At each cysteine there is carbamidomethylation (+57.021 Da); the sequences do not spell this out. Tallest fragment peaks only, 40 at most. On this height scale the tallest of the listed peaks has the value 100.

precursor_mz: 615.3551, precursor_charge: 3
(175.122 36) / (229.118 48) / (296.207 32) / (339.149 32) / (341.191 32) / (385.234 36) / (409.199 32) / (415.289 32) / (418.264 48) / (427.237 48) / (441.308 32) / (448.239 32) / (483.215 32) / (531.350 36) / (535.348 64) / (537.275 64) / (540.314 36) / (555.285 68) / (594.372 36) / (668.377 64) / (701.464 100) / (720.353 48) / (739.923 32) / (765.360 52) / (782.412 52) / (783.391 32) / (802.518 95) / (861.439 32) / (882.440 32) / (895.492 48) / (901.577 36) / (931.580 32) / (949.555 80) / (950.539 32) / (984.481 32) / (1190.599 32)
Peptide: QQAVQLNIFTAVLSALK
P(correct): 0.99
Competing matches: -
Elemental formula: C84H142N22O24; Calculated monoisotopic mass: 1843.0567 Da; Precursor error: -7.2 ppm; Intensity explained: 46%; Cleavages seen: 9 of 16; From protein: HEAT repeat-containing protein 5B (HEATR5B, Q9P2D3); Protein's organism: Homo sapiens; Observed mass: 1843.043 Da; Residues the ladder does not order: Q1-V4, A11-V12, S14-K17
Fragment assignments: 418.264 y4; 427.237 b4; 531.350 y5; 537.275 b5-H2O; 555.285 b5; 668.377 b6; 701.464 y7; 782.412 b7; 802.518 y8; 895.492 b8; 931.580 y9-H2O; 949.555 y9

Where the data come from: The sample under study is from Homo sapiens. Sample conditions: strain: 414C2 induced pluripotent stem cell line; material: cells. Protease used: trypsin. MS used: TripleTOF 5600.